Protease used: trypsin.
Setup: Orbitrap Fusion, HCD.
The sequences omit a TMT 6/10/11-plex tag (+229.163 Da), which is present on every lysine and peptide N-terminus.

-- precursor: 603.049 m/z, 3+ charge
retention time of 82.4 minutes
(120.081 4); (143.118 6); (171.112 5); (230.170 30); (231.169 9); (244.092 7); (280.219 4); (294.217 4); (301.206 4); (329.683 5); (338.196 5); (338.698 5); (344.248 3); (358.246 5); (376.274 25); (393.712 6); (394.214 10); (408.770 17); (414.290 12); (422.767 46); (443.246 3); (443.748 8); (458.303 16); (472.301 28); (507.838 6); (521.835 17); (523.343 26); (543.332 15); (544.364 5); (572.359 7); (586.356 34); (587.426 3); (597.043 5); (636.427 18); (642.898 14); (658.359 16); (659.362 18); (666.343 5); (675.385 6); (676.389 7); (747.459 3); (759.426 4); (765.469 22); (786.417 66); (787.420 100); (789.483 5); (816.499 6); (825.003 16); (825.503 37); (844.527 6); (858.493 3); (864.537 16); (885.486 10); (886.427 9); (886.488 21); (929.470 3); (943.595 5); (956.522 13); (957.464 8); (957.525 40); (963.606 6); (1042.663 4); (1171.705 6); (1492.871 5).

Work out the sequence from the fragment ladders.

Precursor (3+) at m/z 603.049: neutral mass 1806.125 Da.

y ladder (C-terminus first), start = water + proton (19.018):
y1 376.274: +357.256 = K(+229.16)
y2 523.343: +147.069 = F
y3 636.427: +113.084 = L/I
y4 765.469: +129.042 = E
y5 864.537: +99.068 = V
y6 963.606: +99.069 = V
Delta mass, final y ion to intact peptide (MH+): 843.53 = residues left unassigned

b ladder as read from the N-terminus, with a proton (1.007) as the base:
b1 587.426: +586.419 = K(+229.16) with the terminal +229.16
b3 844.527: +257.101 = a gap that fits A + W, or E + Q (order open)
b4 943.595: +99.068 = V
b5 1042.663: +99.068 = V
b6 1171.705: +129.042 = E
From the last b ion up to MH+ less water: 617.42 = residues left unassigned

Together the steps give K{257.101}VVELFK, with each open stretch written as its mass. L is written for L/I.

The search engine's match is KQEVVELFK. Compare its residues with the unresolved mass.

257.101 Da is QE, whose residues add up to 257.101.
The whole peptide comes to 1806.122 Da, against 1806.125 measured.

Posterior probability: 99%
Matched peaks:
m/z 120.081: F immonium
m/z 230.170: cleaved tag
m/z 294.217: b1++
m/z 358.246: b2++
m/z 376.274: y1
m/z 422.767: b3++
m/z 472.301: b4++
m/z 521.835: b5++
m/z 523.343: y2
m/z 586.356: b6++
m/z 587.426: b1
m/z 597.043: precursor-H2O+++
m/z 636.427: y3
m/z 642.898: b7++
m/z 747.459: y4-H2O
m/z 765.469: y4
m/z 844.527: b3
m/z 864.537: y5
m/z 943.595: b4
m/z 963.606: y6
m/z 1042.663: b5
m/z 1171.705: b6